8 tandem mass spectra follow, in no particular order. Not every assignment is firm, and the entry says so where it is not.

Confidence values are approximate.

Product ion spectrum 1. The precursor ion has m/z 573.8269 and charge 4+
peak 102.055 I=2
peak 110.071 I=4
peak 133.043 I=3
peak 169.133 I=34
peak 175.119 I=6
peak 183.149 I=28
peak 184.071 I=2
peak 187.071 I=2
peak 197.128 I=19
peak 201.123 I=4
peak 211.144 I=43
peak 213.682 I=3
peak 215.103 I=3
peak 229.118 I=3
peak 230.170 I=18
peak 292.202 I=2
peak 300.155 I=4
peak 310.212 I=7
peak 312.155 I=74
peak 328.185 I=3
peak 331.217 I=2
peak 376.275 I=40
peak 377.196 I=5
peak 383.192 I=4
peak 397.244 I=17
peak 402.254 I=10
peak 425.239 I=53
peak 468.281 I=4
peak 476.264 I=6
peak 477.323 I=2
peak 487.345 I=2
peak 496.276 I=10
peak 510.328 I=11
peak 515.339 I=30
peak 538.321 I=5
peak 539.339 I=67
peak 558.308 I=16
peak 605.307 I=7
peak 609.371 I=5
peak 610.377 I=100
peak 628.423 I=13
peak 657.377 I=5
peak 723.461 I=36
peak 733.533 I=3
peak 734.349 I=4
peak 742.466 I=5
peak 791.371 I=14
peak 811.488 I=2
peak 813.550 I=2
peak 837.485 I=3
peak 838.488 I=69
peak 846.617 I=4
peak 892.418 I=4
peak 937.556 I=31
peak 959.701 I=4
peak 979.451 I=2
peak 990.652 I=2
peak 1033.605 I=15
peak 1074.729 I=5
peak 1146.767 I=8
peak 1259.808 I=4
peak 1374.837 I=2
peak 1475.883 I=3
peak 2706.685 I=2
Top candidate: [TMT6plex]-VNDVC[Carbamidomethyl]TN[Deamidated]GQDLIK[TMT6plex]K[TMT6plex]
P(correct): 90%
Molecular formula: C90[13C]12H173N22[15N]3O31S | Calculated monoisotopic mass: 2291.2764 Da | Backbone bonds with an ion: 10 of 13 | Protein: Spectrin alpha chain, non-erythrocytic 1 (SPTAN1, Q13813) | Protein's organism: Homo sapiens | Order taken from the database: V1-D3, G8-Q9
Explained peaks:
133.043,imm C(cam)
230.170,whole tag
376.275,y1
558.308,b3
657.377,b4
733.533,y2
846.617,y3
959.701,y4
1074.729,y5
1259.808,y7
1374.837,y8
1475.883,y9

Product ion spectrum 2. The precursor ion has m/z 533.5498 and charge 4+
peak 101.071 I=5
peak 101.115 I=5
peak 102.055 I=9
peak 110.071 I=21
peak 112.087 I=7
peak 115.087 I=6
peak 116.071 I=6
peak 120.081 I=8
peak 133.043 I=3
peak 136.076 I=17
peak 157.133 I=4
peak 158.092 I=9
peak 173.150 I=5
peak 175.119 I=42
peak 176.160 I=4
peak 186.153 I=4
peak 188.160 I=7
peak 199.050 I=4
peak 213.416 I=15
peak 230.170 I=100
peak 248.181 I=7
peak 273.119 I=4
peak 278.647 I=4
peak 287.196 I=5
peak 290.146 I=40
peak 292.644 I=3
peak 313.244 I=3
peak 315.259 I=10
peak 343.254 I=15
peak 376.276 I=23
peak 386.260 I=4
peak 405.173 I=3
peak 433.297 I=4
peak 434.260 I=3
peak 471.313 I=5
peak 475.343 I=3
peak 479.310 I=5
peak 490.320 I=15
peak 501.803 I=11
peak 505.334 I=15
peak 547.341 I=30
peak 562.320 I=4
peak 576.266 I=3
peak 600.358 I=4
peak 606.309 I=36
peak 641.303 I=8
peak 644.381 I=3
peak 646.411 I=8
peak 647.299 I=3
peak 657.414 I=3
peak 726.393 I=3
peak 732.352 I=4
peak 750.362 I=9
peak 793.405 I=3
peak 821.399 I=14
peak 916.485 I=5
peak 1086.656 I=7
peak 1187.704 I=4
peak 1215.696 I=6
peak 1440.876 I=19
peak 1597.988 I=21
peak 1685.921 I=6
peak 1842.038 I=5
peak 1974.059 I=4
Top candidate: [TMT6plex]-LQEK[TMT6plex]EELRELN[Deamidated]DR
P(correct): 99%
Molecular formula: C85[13C]8H157N23[15N]2O31 | Calculated monoisotopic mass: 2130.1686 Da | Backbone bonds with an ion: 10 of 12 | Order taken from the database: L7-R8, E9-L10
Explained peaks:
101.071,imm Q
102.055,imm E
112.087,imm R-NH3
158.092,y1-NH3
175.119,y1
230.170,whole tag
273.119,y2-NH3
290.146,y2
315.259,a1
343.254,b1
405.173,y3
471.313,b2
479.310,b4^2+
600.358,b3
647.299,y5
916.485,y7
1086.656,b5
1187.704,a6
1215.696,b6
1842.038,b11

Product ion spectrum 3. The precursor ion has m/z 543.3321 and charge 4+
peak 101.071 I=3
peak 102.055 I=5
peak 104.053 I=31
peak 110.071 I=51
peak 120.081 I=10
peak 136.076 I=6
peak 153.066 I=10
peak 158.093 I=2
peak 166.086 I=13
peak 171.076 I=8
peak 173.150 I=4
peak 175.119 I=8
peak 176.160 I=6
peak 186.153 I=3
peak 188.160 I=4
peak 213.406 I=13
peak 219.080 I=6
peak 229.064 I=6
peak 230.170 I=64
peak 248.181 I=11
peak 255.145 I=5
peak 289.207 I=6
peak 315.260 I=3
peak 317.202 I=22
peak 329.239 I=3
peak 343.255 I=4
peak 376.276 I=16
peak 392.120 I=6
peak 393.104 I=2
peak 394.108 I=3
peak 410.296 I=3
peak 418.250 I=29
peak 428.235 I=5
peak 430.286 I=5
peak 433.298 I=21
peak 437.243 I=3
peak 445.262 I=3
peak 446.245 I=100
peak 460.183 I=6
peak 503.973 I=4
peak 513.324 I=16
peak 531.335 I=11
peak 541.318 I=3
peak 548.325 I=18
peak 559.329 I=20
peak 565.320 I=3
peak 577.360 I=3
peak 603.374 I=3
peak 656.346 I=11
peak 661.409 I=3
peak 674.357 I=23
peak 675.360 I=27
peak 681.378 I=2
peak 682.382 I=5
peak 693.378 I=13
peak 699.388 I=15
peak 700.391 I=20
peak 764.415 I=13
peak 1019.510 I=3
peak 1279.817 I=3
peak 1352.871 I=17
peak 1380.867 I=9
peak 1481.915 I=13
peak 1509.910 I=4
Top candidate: [TMT6plex]-K[TMT6plex]K[TMT6plex]FMGTELN[Deamidated]GK[TMT6plex]
P(correct): 80%
Explained peaks:
102.055,imm E
104.053,imm M
120.081,imm F
230.170,whole tag
376.276,y1
433.298,y2
437.243,y6-H2O^2+
503.973,b7^3+
548.325,y3
661.409,y4
1279.817,b5
1352.871,a6
1380.867,b6
1481.915,a7
1509.910,b7

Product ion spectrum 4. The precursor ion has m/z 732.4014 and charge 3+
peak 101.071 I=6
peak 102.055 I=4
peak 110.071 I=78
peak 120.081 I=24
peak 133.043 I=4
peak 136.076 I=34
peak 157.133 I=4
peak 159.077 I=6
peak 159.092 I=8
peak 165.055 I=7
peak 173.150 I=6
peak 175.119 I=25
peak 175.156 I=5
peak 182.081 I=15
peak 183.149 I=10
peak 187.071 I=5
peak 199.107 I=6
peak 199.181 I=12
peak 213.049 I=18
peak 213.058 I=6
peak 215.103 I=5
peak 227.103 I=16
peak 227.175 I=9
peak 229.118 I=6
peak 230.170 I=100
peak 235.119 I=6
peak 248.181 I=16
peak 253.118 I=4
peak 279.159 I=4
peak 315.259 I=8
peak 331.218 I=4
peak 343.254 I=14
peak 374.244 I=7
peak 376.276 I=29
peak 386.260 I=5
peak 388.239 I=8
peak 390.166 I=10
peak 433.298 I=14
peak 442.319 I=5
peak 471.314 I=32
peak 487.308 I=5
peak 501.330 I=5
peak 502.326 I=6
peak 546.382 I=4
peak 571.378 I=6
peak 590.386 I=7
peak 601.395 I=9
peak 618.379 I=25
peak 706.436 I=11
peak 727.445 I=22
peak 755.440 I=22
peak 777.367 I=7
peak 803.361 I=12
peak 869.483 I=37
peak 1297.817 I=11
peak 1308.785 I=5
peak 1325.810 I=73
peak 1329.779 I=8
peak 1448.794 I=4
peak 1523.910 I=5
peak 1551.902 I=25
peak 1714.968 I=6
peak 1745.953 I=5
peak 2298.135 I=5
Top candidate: [TMT6plex]-IQFHNVK[TMT6plex]PEYLDAY
P(correct): 99%
Molecular formula: C98[13C]8H157N21[15N]2O27 | Calculated monoisotopic mass: 2194.1828 Da | Backbone bonds with an ion: 10 of 13 | Protein: Protein NipSnap homolog 1 (NIPSNAP1, Q9BPW8) | Protein's organism: Homo sapiens | Order taken from the database: V6-K7, P8-E9, L11-D12
Explained peaks:
101.071,imm Q
102.055,imm E
110.071,imm H
120.081,imm F
136.076,imm Y
159.077,internal DA-CO
182.081,y1
187.071,internal DA
199.107,internal PE-CO
227.103,internal PE
229.118,internal LD
230.170,whole tag
253.118,y2
315.259,a1
343.254,b1
390.166,internal PEY
471.314,b2
571.378,internal NVK[TMT6plex]
590.386,a3
618.379,b3
727.445,a4
755.440,b4
869.483,b5
1297.817,a7
1308.785,b7-NH3
1325.810,b7
1523.910,a9
1551.902,b9
1714.968,b10

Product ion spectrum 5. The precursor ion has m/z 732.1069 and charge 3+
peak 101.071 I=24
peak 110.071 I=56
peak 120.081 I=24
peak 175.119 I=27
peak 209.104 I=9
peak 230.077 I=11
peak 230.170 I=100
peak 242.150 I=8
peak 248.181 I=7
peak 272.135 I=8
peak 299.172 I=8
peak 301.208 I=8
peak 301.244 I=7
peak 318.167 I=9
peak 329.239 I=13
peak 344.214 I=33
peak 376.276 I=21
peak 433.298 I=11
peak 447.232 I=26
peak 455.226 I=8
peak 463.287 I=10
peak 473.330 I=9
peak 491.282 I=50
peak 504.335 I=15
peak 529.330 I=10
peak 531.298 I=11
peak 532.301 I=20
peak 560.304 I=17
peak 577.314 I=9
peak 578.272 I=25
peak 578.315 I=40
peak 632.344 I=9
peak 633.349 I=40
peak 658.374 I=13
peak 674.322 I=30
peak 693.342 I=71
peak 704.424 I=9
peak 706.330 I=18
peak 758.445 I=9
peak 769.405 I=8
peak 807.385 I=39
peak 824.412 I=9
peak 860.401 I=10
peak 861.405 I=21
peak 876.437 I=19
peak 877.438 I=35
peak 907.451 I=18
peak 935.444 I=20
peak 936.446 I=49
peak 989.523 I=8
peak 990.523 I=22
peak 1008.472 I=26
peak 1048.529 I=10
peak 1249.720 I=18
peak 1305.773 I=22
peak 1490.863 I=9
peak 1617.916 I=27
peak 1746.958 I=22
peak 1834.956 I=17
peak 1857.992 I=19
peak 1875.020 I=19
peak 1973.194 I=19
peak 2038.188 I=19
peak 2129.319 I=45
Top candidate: [TMT6plex]-QIK[TMT6plex]YEELQSLAGK[TMT6plex]
P(correct): 70%
Explained peaks:
101.071,imm Q
230.170,whole tag
344.214,y5-NH3^2+
376.276,y1
433.298,y2
504.335,y3
1249.720,b6
1490.863,b8

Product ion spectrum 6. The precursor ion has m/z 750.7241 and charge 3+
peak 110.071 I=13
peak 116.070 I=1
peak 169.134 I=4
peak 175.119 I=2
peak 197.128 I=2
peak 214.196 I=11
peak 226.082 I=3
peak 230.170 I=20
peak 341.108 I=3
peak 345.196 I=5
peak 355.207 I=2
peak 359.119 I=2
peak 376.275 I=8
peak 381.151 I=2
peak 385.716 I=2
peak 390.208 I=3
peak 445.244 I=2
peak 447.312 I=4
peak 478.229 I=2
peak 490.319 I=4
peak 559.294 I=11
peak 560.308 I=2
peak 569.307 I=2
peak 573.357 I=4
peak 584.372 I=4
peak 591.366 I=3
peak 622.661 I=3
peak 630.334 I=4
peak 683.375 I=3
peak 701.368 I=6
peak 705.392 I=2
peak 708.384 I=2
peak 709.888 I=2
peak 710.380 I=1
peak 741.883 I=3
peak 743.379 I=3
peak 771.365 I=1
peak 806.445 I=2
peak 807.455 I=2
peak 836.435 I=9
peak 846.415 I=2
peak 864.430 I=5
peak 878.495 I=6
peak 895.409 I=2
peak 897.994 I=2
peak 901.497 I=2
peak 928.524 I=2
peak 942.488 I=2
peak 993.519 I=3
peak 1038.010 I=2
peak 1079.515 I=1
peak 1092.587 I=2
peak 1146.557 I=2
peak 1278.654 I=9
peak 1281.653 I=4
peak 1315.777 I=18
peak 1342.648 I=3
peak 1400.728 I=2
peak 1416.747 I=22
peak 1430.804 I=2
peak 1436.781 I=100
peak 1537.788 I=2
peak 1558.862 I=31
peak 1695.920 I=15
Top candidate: ENDPVHGADGK[TMT6plex]FYTNK[TMT6plex]
P(correct): 99%
Molecular formula: C94[13C]8H154N24[15N]2O31 | Calculated monoisotopic mass: 2249.1482 Da | Backbone bonds with an ion: 10 of 15 | Protein: Serine protease inhibitor Kazal-type 5 (SPINK5, Q9NQ38) | Protein's organism: Homo sapiens | Order taken from the database: E1-D3, G7-A8, G10-K11, F12-Y13
Explained peaks:
110.071,imm H
226.082,b2-H2O
230.170,whole tag
341.108,b3-H2O
359.119,b3
376.275,y1
381.151,internal HGAD
490.319,y2
573.357,y3-H2O
591.366,y3
897.994,y12^2+
901.497,y5
1315.777,y7
1430.804,y8
1558.862,y10
1695.920,y11

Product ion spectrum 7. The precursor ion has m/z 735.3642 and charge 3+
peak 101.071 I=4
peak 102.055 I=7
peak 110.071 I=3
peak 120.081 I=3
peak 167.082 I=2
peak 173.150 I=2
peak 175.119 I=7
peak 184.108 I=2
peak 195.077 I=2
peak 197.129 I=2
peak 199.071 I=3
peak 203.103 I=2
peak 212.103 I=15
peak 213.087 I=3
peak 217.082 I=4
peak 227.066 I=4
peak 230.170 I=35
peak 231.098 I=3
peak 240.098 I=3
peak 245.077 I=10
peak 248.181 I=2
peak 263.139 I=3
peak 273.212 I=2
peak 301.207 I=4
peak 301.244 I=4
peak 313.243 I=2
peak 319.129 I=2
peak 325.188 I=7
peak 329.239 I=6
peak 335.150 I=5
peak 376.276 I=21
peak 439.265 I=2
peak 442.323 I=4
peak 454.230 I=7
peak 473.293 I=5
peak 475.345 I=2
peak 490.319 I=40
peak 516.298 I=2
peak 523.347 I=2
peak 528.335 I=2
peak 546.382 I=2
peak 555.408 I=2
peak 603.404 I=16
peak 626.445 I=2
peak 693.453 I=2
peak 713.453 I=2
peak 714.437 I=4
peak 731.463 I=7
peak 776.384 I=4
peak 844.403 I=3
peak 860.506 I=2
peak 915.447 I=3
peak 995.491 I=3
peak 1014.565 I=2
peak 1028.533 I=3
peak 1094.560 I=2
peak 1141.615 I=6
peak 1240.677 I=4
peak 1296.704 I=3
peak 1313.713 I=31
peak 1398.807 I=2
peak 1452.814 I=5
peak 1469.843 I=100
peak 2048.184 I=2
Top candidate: EDLPNLESSEETEQINK[TMT6plex]
P(correct): 90%
Molecular formula: C89[13C]4H151N22[15N]O38 | Calculated monoisotopic mass: 2203.0695 Da | Backbone bonds with an ion: 6 of 16 | Protein: Vacuolar protein sorting-associated protein 35 (VPS35, Q96QK1) | Protein's organism: Homo sapiens | Order taken from the database: E1-D2, L3-T12
Explained peaks:
101.071,imm Q
102.055,a1
217.082,a2
227.066,b2-H2O
230.170,whole tag
245.077,b2
325.188,internal LPN
376.276,y1
454.230,internal PNLE
473.293,y2-NH3
490.319,y2
603.404,y3
713.453,y4-H2O
714.437,y4-NH3
731.463,y4
860.506,y5
915.447,y14-NH3^2+

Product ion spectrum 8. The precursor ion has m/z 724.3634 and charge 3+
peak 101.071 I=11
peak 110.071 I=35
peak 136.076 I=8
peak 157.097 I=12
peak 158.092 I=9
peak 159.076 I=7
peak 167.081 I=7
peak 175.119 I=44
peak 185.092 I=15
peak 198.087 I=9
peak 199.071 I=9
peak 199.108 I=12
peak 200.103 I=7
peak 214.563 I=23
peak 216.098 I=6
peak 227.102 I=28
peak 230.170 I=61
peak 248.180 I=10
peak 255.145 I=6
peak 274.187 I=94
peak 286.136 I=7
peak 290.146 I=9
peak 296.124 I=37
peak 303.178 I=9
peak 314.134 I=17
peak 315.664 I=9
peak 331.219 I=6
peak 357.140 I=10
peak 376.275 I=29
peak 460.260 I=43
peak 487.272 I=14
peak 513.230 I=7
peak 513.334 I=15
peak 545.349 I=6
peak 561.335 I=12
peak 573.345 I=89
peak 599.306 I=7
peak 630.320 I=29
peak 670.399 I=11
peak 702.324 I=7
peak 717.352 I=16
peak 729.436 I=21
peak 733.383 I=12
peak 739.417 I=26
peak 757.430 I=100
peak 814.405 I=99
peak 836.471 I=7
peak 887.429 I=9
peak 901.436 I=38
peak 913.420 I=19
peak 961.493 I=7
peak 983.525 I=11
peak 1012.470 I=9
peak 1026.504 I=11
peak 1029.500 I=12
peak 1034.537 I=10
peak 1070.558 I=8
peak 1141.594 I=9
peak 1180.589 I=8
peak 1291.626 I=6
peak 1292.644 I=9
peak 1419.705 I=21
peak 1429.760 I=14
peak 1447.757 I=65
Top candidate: [TMT6plex]-TELPSPESAQSPSPSGDVR isolated at M+1
P(correct): 98%
Molecular formula: C88[13C]4H149N24[15N]O35 | Calculated monoisotopic mass: 2169.0752 Da | Backbone bonds with an ion: 14 of 18 | Protein: Microtubule-associated serine/threonine-protein kinase 4 (MAST4, O15021) | Protein's organism: Homo sapiens | Order taken from the database: P6-E7, P14-D17
Explained peaks:
101.071,imm Q
157.097,internal PS-CO
158.092,y1-NH3
159.076,internal SA
167.081,internal PS-H2O
175.119,y1
185.092,internal PS
198.087,internal QS-H2O
199.108,internal PE-CO
200.103,internal AQ
216.098,internal QS
227.102,internal PE
230.170,whole tag
274.187,y2
296.124,internal SPE-H2O
314.134,internal SPE
315.664,y6^2+
331.219,b1
357.140,internal PSGD
460.260,b2
513.230,internal PESAQ
545.349,a3
573.345,b3
630.320,y6
670.399,b4
717.352,y7
729.436,a5
739.417,b5-H2O
757.430,b5
814.405,y8
836.471,b6-H2O
901.436,y9
983.525,b7
1012.470,y10-NH3
1029.500,y10
1070.558,b8
1141.594,b9

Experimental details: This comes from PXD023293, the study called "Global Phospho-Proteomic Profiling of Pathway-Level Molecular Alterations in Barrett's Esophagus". Sample source (organism): Homo sapiens. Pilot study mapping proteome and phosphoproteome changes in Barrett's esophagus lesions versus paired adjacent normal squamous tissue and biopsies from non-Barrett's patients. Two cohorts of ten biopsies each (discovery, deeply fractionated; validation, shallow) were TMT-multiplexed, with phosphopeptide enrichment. The proteins had been digested by trypsin. These spectra were measured on Q Exactive HF-X. Fragment peaks have been charge-reduced to 1+ wherever their charge could be determined.